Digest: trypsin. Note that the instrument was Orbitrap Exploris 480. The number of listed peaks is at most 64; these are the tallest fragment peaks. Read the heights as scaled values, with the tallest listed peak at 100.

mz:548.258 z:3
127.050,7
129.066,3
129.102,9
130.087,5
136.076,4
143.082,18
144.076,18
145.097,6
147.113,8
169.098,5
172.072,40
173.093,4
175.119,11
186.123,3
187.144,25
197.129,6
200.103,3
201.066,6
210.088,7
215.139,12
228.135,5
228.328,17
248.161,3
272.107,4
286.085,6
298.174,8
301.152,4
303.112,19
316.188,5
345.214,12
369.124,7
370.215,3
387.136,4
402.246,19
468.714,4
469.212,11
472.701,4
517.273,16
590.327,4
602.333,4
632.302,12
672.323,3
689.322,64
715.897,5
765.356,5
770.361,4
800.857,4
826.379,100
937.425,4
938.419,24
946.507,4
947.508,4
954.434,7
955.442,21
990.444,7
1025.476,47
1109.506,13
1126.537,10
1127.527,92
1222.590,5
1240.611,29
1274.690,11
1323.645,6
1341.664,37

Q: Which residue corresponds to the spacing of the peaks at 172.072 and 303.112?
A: The peaks are 131.040 apart, matching methionine (M) with residue mass 131.040.

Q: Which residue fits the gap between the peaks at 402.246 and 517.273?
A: Gap of 115.027 observed, consistent with residue mass 115.027 for aspartate (D).

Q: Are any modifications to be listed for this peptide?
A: No, nothing to report.

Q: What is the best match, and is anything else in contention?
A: NGMTITAQHGDDQVR (near certain)

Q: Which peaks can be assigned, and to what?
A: 144.076 [a(2)] | 145.097 [int(TA-CO)] | 172.072 [b(2)] | 173.093 [int(TA)] | 175.119 [y(1)] | 187.144 [int(TI-CO)] | 197.129 [int(TI-H2O)] | 200.103 [int(AQ)] | 215.139 [int(TI)] | 228.135 [int(QV)] | 286.085 [b(3)-NH3] | 298.174 [int(TIT-H2O)] | 301.152 [int(TAQ)] | 303.112 [b(3)] | 316.188 [int(TIT)] | 387.136 [b(4)-NH3] | 402.246 [y(3)] | 469.212 [b(9)-NH3(2+)] | 517.273 [y(4)] | 632.302 [y(5)] | 689.322 [b(7)] | 826.379 [y(7)] | 937.425 [b(9)-NH3] | 1025.476 [y(9)] | 1109.506 [y(10)-NH3] | 1222.590 [y(11)-NH3]